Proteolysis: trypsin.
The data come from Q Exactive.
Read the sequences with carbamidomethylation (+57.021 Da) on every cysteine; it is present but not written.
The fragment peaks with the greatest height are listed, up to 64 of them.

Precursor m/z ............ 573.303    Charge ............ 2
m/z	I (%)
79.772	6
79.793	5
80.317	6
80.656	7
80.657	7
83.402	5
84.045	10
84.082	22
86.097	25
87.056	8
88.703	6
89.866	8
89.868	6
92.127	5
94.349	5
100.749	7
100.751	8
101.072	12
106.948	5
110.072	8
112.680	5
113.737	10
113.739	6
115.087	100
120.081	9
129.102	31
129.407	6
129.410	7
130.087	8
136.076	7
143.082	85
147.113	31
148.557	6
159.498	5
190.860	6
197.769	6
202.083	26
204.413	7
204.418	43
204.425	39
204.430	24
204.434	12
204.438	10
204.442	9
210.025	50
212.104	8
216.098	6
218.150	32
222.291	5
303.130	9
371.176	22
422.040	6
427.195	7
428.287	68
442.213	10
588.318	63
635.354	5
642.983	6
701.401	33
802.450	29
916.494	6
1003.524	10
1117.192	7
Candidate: AASNTICPLAK - confident
Mods: only the fixed ones; Molecular formula: C48H84N14O16S; Share of listed intensity explained: 61%; Observed mass: 1144.591 Da
Peak identities: 84.082 = immonium K-NH3, 86.097 = immonium L/I, 87.056 = immonium N, 115.087 = a(2), 129.102 = y(1)-H2O, 130.087 = y(1)-NH3, 143.082 = b(2), 147.113 = y(1), 202.083 = int(SN), 212.104 = b(3)-H2O, 216.098 = int(NT), 218.150 = y(2), 303.130 = int(SNT), 371.176 = int(ICP), 427.195 = b(5)-H2O, 428.287 = y(4), 442.213 = int(CPLA), 588.318 = y(5), 701.401 = y(6), 802.450 = y(7), 916.494 = y(8), 1003.524 = y(9)